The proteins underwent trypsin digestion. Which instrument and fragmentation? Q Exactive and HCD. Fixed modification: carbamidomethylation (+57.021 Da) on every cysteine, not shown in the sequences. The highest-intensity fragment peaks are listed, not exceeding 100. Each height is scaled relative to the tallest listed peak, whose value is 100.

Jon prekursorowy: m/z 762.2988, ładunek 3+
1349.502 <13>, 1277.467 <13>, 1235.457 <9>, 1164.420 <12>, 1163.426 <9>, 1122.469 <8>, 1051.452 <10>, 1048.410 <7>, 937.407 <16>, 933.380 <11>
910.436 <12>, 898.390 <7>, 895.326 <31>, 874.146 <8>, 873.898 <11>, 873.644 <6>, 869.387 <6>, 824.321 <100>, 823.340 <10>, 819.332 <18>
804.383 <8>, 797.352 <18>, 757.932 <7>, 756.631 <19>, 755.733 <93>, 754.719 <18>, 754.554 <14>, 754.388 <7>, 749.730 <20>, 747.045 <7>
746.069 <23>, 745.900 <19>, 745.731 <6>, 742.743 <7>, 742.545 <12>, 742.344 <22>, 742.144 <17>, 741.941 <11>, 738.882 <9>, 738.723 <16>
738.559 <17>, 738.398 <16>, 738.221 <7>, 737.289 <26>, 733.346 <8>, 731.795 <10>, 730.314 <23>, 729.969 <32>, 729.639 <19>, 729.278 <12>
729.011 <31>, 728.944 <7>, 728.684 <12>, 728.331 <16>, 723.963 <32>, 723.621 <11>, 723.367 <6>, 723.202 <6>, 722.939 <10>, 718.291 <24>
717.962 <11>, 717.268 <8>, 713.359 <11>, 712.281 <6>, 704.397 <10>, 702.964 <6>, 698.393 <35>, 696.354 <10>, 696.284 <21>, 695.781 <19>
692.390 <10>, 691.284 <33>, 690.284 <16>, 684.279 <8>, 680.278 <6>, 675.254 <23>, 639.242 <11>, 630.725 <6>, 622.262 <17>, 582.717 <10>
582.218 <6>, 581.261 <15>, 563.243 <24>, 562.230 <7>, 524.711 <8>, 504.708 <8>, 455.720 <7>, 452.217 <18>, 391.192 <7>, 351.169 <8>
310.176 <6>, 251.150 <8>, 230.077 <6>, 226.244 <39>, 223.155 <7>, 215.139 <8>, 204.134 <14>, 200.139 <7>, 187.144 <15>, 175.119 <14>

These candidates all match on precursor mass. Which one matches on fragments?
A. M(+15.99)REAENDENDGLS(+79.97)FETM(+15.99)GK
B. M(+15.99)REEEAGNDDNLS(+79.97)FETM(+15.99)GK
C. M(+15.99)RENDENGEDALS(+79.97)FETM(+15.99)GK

M(+15.99)REEEAGNDDNLS(+79.97)FETM(+15.99)GK, choice B.

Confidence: secure, 99%
Annotation:
- y2, 204.13
- y3, 351.17
- y4, 452.22
- y8-H3PO4^2, 455.72
- y8^2, 504.71
- b9^2, 524.71
- b4, 562.23
- y5-H2O, 563.24
- y5, 581.26
- b10^2, 582.22
- b11-NH3^2, 630.73
- b11^2, 639.24
- b12^2, 695.78
- b12^2 M+1, 696.28
- y6, 728.33
- p-H3PO4^3, 729.64
- p-H3PO4^3 M+1, 729.97
- p-NH3^3, 756.63
- y7-H3PO4, 797.35
- b7, 819.33
- y7, 895.33
- y8-H3PO4, 910.44
- b8, 933.38
- b9, 1048.41
- y9, 1122.47
- b10, 1163.43
- b10 M+1, 1164.42
- b11, 1277.47